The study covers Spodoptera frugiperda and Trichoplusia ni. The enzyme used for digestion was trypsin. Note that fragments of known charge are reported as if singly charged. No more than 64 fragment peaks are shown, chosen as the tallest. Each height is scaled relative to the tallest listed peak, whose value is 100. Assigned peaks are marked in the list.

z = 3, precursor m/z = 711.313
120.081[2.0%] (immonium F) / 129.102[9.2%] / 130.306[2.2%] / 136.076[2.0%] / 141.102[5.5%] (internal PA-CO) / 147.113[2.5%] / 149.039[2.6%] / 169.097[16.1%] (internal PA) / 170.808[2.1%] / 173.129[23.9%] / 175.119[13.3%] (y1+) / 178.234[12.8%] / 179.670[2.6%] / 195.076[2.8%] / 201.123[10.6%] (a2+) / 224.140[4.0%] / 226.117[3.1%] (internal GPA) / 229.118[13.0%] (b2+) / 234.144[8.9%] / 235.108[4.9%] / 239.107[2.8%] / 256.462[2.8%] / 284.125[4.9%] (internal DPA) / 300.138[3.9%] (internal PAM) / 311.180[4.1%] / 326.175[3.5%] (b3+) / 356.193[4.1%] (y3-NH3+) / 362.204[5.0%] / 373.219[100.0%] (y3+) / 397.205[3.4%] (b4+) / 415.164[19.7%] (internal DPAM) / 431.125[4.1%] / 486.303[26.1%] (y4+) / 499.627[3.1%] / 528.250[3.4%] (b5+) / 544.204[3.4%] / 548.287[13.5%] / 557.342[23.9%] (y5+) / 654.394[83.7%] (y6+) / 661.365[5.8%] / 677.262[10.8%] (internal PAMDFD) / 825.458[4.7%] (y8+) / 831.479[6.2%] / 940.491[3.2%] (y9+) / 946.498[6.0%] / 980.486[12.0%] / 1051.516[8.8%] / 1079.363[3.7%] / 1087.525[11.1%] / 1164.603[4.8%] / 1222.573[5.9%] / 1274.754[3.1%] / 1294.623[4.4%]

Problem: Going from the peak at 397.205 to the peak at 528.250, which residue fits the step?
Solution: The interval measures 131.045 and matches methionine (M), residue mass 131.040.

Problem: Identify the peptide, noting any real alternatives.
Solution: IDPAMDFDGDDDNGPALPTR - very high

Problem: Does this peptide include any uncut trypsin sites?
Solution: There are none.